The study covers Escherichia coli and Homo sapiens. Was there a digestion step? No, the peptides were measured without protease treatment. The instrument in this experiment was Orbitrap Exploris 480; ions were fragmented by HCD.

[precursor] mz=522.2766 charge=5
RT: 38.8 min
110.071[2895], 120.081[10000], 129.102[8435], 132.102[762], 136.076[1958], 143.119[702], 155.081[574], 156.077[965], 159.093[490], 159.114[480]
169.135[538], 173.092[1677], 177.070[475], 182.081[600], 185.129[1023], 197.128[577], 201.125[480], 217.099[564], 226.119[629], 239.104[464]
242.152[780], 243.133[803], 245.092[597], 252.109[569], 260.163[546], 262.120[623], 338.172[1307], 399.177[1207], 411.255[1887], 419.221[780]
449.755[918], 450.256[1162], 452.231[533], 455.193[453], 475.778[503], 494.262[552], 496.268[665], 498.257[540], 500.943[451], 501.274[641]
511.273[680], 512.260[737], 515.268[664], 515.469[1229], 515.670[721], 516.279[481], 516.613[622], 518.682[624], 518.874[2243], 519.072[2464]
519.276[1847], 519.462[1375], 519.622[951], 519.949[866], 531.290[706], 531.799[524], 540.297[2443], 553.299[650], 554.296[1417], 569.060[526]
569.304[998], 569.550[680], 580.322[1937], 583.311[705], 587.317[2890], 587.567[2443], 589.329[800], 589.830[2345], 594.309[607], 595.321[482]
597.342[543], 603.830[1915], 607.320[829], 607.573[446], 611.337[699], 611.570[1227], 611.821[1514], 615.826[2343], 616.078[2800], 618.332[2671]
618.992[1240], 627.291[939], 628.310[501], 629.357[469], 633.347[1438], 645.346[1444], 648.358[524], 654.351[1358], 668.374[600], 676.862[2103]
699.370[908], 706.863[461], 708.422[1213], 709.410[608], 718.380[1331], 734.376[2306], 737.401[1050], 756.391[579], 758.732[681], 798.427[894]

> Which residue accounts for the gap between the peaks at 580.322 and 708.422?
Between the peaks lies a gap of 128.100, matching lysine (K), for which the residue mass is 128.095.

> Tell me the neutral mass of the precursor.
Computed: 2606.347 Da. Method: (m/z − 1.00728) × 5.

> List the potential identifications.
FNHIDKSGLKDSSVEELKKRYGG (very strong)

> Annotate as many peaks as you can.
120.081 [imm(F)], 110.071 [imm(H)], 618.332 [y17(3+)], 519.072 [precursor-17(5+) 13C], 540.297 [y9(2+)], 589.830 [y10(2+)], 734.376 [y13(2+)], 518.874 [precursor-17(5+)], 676.862 [y12(2+)], 136.076 [imm(Y)], 580.322 [y5], 411.255 [y7(2+)], 519.276 [precursor-17(5+) 13C2], 633.347 [y11(2+)], 708.422 [y6], 399.177 [b3], 627.291 [b5], 699.370 [y19(3+)], 798.427 [y14(2+)], 589.329 [y16(3+)], 419.221 [b11(3+)], 512.260 [b4], 531.290 [y9-18(2+)], 518.682 [precursor-18(5+)], 262.120 [b2], 245.092 [b2-17], 756.391 [b14-17(2+)], 498.257 [b9-17(2+)], 452.231 [y4], 475.778 [y8(2+)]

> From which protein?
RNA polymerase II-associated protein 3 (RPAP3, Q9H6T3, Homo sapiens), residues 643 to 665.

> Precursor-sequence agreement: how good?
Theoretical m/z = 522.2763, thus error = +0.5 ppm.